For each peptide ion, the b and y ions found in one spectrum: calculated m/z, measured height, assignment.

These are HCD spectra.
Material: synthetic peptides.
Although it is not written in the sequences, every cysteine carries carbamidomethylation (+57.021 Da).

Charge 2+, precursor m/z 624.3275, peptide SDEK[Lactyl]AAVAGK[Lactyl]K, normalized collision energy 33
147.113	132	y1
203.066	207	b2
332.109	101	b3
347.229	122	y2
404.250	328	y3
458.777	43	y8^2
475.287	586	y4
523.298	11	y9^2
532.225	136	b4
574.356	308	y5
603.262	61	b5
645.393	658	y6
674.299	57	b6
716.430	999	y7
773.368	16	b7
916.546	263	y8
1045.589	109	y9
1101.542	7	b10
1160.616	7	y10

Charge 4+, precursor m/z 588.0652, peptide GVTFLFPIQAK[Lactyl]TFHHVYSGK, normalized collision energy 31
147.113	219	y1
157.097	743	b2
204.134	327	y2
258.145	210	b3
291.166	371	y3
345.682	121	y6^2
405.213	61	b4
414.212	52	y7^2
425.888	32	y10^3
454.230	481	y4
492.253	36	y12^3
518.297	35	b5
538.270	110	y9^2
553.298	137	y5
562.298	736	y14^3
611.321	463	y15^3
638.328	87	y10^2
665.366	123	b6
673.846	577	y11^2
690.357	373	y6
737.875	499	y12^2
762.419	18	b7
794.418	186	y13^2
827.416	181	y7
842.944	999	y14^2
916.478	183	y15^2
973.020	127	y16^2
974.484	192	y8
1075.532	182	y9
1275.648	64	y10
1346.685	50	y11
1474.744	88	y12

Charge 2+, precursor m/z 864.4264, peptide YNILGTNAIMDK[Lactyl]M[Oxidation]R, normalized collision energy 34
175.119	135	y1
278.114	999	b2
391.198	273	b3
504.282	80	b4
522.270	54	y3
637.297	87	y4
662.351	27	b6
768.338	192	y5
776.394	21	b7
847.431	28	b8
881.422	77	y6
952.459	60	y7
1066.502	67	y8
1167.550	60	y9
1206.582	57	b11
1224.571	298	y10
1337.655	113	y11
1450.739	22	y12

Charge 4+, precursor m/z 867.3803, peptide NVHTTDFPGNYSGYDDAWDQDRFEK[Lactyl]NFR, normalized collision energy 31
175.119	805	y1
214.119	100	b2
351.178	174	b3
408.188	238	b7^2
485.225	115	b9^2
534.783	117	y7^2
636.346	415	y4
656.326	999	y9^2
668.300	283	b6
765.389	20	y5
795.345	99	y18^3
815.368	385	b7
842.397	449	y12^2
899.911	741	y13^2
912.457	601	y6
957.424	775	y14^2
1038.956	507	y15^2
1039.448	552	y25^3
1067.467	705	y16^2
1083.485	653	b10
1110.983	783	y17^2
1192.514	160	y18^2
1246.549	44	b11
1249.536	240	y19^2
1278.028	527	b22^2
1278.047	527	y20^2

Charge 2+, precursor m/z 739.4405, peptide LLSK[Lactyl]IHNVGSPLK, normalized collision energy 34
147.113	438	y1
227.175	334	b2
260.197	103	y2
314.207	83	b3
357.250	460	y3
426.240	73	y8^2
444.282	182	y4
501.303	258	y5
514.324	193	b4
582.840	95	y10^2
600.372	161	y6
626.356	659	y11^2
627.408	40	b5
682.898	151	y12^2
714.414	390	y7
764.466	107	b6
851.473	999	y8
878.509	133	b7
964.557	399	y9
977.578	146	b8
1034.599	51	b9
1121.631	202	b10
1164.674	110	y10
1251.706	488	y11
1331.768	108	b12

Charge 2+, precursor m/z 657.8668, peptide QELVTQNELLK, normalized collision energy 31
147.113	494	y1
258.108	480	b2
260.197	214	y2
371.193	702	b3
373.281	139	y3
423.240	56	y7^2
470.261	12	b4
616.366	262	y5
699.367	78	b6
744.425	93	y6
845.473	999	y7
944.541	516	y8
1057.625	295	y9
1168.621	9	b10
1186.668	14	y10

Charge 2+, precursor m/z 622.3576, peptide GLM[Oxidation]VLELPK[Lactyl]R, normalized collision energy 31
171.113	479	b2
175.119	999	y1
318.148	885	b3
375.235	111	y2
417.217	210	b4
472.288	907	y3
530.301	175	b5
537.305	86	y8^2
585.372	415	y4
659.343	14	b6
714.414	918	y5
827.499	893	y6
926.567	705	y7
1073.602	39	y8

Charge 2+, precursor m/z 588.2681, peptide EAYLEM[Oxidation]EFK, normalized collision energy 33
147.113	405	y1
201.087	364	b2
294.181	351	y2
364.150	62	b3
406.697	55	y6^2
423.224	89	y3
570.259	335	y4
606.277	99	b5
699.302	999	y5
812.386	643	y6
975.449	267	y7
1046.486	62	y8

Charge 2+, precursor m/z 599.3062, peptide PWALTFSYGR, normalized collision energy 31
175.119	351	y1
232.140	36	y2
284.139	622	b2
355.176	308	b3
395.204	79	y3
468.261	74	b4
482.236	128	y4
550.780	20	y9^2
629.304	131	y5
716.377	4	b6
730.352	379	y6
843.436	388	y7
914.473	999	y8
1100.552	286	y9

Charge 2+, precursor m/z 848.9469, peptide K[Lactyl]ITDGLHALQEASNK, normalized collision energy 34
147.113	999	y1
261.156	281	y2
314.207	355	b2
348.188	525	y3
415.255	209	b3
419.225	256	y4
419.227	256	b7^2
548.267	143	y5
587.304	559	b5
700.388	172	b6
789.410	173	y7
837.446	165	b7
860.447	264	y8
1383.686	200	y13

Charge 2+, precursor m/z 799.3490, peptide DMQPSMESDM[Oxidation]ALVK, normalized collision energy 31
147.113	610	y1
246.181	127	y2
247.075	546	b2
359.265	51	y3
375.133	190	b3
390.202	122	y7^2
430.302	24	y4
472.186	34	b4
577.338	98	y5
612.286	695	y11^2
690.259	20	b6
692.365	17	y6
779.397	259	y7
908.439	519	y8
1039.480	114	y9
1126.512	254	y10
1223.565	999	y11

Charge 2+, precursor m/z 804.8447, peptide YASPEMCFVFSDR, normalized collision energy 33
175.119	411	y1
235.108	573	b2
290.146	59	y2
322.140	120	b3
377.178	215	y3
465.711	21	y7^2
524.246	466	y4
531.231	12	y8^2
548.235	15	b5
623.315	330	y5
644.278	477	y10^2
679.276	10	b6
687.794	70	y11^2
770.383	510	y6
930.414	810	y7
1061.454	999	y8
1190.497	513	y9
1287.550	872	y10
1374.582	305	y11
1445.619	83	y12